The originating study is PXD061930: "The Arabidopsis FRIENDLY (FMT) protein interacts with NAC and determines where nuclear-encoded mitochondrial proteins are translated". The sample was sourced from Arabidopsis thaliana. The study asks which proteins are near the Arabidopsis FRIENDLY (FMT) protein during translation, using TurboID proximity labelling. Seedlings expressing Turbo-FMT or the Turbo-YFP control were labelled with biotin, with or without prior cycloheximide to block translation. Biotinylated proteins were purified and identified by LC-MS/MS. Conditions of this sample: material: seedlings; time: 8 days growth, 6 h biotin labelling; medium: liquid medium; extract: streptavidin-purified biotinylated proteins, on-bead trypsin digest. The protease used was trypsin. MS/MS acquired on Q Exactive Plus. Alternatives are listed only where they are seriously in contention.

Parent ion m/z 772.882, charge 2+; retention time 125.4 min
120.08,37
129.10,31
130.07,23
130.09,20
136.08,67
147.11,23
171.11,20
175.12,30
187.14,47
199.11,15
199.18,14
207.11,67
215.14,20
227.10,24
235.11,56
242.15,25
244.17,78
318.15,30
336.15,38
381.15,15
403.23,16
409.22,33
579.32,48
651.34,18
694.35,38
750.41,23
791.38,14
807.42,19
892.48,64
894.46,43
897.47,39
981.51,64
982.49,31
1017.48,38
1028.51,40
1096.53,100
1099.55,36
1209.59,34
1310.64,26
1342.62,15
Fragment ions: y1 (175.12); y3 (409.22); y5 (579.32); y6 (694.35); y7 (807.42); y8 (894.46); y9 (981.51); y10 (1096.53); y11 (1209.59); y12 (1310.64); b2 (235.11); b3 (336.15); b3-18 (318.15); a2 (207.11); internal GL (171.11); internal TL-28 (187.14); internal TL (215.14); imm(F) (120.08); imm(Y) (136.08)
Candidate: AYTLDSSLDGLSFR (0.99)
Mods: none
Matched intensity: 58%
Bonds covered: 10 of 13
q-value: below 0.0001
Observed mass: 1543.749 Da
Residues whose order the peaks leave open: A1-Y2, G10-L11, S12-F13